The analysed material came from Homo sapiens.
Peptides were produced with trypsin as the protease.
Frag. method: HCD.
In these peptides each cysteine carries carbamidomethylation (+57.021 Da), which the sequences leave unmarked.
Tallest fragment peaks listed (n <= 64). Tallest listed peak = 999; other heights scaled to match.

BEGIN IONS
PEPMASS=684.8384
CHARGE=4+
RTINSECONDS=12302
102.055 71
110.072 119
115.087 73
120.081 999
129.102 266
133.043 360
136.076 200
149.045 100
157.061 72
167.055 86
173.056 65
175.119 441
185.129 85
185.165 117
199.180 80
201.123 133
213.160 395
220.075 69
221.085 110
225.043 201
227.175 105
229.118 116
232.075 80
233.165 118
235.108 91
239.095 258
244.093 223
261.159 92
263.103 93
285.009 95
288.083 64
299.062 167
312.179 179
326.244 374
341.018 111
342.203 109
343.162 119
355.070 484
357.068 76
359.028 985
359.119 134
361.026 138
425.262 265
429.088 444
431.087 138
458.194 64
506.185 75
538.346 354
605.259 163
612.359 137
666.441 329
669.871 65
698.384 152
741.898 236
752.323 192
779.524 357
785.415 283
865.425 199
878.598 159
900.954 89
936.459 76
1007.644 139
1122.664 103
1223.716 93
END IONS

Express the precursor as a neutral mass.
Neutral mass = 4 × (m/z − 1.00728) = 2735.324 Da.

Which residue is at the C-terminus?
The residue is arginine (R).

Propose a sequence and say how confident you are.
FDDGAVFLAACSSGDTDEVLKLLHR
Match confidence: 0.99

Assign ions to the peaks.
{"Imm-F": 120.081, "y(1)": 175.119, "internal VL": 213.160, "Imm-C(cam)": 133.043, "y(6)": 779.524, "y(4)": 538.346, "y(5)": 666.441, "y(14) 2+": 785.415, "y(3)": 425.262, "y(13) 2+": 741.898, "internal DGA": 244.093, "b(8)": 865.425, "b(7)": 752.323, "y(2)": 312.179, "b(6)": 605.259, "y(7)": 878.598, "y(12) 2+": 698.384, "y(8)": 1007.644, "y(10) 2+": 612.359, "internal DDGA": 359.119, "internal EV-CO": 201.123, "internal DGAV": 343.162, "Imm-H": 110.072, "internal VL-CO": 185.165, "internal EV": 229.118, "internal EVL": 342.203, "internal LL": 227.175, "y(9)": 1122.664, "y(10)": 1223.716, "b(2)": 263.103, "y(4)-NH3 2+": 261.159, "a(2)": 235.108, "y(16) 2+": 900.954, "internal LA": 185.129, "internal LL-CO": 199.180, "internal AC": 232.075, "b(9)": 936.459, "b(5)": 506.185, "Imm-E": 102.055, "internal DG": 173.056, "y(11) 2+": 669.871, "internal DDG": 288.083}

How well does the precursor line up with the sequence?
The computed m/z is 684.8379; the error is therefore +0.7 ppm.

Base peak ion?
At m/z 120.081: Imm-F, corresponding to the immonium ion of phenylalanine.

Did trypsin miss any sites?
Yes, 1: after K21.

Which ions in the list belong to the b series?
b2, b5, b6, b7, b8 and b9.